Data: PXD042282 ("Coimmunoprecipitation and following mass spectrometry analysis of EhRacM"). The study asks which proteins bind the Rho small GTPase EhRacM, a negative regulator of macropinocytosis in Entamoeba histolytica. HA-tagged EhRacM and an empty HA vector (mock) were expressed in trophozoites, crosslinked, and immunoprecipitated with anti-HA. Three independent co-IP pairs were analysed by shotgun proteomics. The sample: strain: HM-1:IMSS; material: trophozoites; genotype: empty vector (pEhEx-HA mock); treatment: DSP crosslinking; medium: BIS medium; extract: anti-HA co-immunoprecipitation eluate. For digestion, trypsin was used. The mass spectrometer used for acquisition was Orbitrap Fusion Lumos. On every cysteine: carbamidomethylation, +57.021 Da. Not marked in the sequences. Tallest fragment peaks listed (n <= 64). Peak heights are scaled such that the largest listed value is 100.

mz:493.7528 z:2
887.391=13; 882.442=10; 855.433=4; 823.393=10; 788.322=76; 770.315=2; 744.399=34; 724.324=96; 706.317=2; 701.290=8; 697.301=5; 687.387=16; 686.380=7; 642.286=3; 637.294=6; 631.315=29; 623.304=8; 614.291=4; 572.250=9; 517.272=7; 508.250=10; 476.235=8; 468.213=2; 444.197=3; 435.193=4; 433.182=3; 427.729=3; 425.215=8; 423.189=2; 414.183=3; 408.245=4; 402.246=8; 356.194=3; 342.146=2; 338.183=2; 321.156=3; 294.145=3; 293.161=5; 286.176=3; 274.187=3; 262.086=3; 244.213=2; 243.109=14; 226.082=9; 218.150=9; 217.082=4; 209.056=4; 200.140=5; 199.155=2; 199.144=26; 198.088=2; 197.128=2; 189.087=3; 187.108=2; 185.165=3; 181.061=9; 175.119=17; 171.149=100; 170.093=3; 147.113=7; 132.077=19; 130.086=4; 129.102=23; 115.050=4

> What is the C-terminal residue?
Arginine, i.e. R.

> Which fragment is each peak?
175.119	y1
226.082	b2-NH3
243.109	b2
274.187	y2
338.183	b3-H2O
356.194	b3
402.246	y3
427.729	y7-H2O^2
517.272	y4
614.291	y5-NH3
631.315	y5
744.399	y6
855.433	y7-NH3

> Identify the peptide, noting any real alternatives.
NQLNDQVR
Reliability: 99%

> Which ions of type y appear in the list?
y1, y2, y3, y4, y5 and y6.

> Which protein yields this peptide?
26S protease regulatory subunit, putative (EHI_185410, C4M8D7), residues 42 to 49; the same sequence is also encoded elsewhere (other genes: 2).

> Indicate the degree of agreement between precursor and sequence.
Error -3.1 ppm vs. calculated m/z 493.7543.

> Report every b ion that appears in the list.
b2 and b3.